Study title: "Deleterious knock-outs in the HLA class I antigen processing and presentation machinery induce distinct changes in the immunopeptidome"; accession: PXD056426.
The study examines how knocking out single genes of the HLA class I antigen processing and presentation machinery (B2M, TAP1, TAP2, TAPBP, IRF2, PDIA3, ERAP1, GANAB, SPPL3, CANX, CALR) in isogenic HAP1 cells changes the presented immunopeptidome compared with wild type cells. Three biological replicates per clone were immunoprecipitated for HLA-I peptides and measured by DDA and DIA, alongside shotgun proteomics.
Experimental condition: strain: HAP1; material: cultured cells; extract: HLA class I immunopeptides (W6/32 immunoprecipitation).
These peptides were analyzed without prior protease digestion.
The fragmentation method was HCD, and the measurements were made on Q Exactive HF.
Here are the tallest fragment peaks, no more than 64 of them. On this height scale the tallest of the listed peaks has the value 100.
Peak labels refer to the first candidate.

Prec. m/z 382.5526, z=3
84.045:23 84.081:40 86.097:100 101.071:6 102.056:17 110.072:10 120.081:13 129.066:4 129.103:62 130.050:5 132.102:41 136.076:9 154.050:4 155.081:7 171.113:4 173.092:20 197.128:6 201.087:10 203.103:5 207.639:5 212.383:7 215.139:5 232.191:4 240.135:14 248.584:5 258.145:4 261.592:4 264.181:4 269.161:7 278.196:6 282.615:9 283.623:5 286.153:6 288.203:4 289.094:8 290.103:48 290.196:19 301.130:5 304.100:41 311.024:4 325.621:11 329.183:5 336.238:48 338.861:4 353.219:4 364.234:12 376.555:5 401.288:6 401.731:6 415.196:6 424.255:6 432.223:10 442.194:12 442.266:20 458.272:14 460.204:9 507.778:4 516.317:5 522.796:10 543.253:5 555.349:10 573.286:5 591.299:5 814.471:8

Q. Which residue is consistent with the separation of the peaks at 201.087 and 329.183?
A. The separation is 128.096, consistent with lysine (K) at residue mass 128.095.

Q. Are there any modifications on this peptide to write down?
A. No, nothing to report.

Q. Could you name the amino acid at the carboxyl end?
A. Residue: leucine or isoleucine (L/I).

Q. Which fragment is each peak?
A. [(132.102, "y1 +L"), (591.299, "y5"), (201.087, "b2 +AE"), (329.183, "b3 +K"), (442.266, "b4 +I"), (555.349, "b5 +I"), (507.778, "b9++"), (573.286, "y5-H2O"), (424.255, "b4-H2O"), (173.092, "a2"), (460.204, "int. KEDS"), (84.045, "E-H2O immonium"), (84.081, "K-NH3 immonium"), (86.097, "L/I immonium"), (102.056, "E immonium")]

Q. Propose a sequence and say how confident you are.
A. AEKIIKEDSL [very strong, 98%]

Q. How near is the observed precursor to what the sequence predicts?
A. From the calculated m/z, 382.5519, an error of +1.8 ppm follows.

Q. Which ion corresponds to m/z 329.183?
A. The ion b3 accounts for m/z 329.183: the first 3 residues (AEK), charge 1+.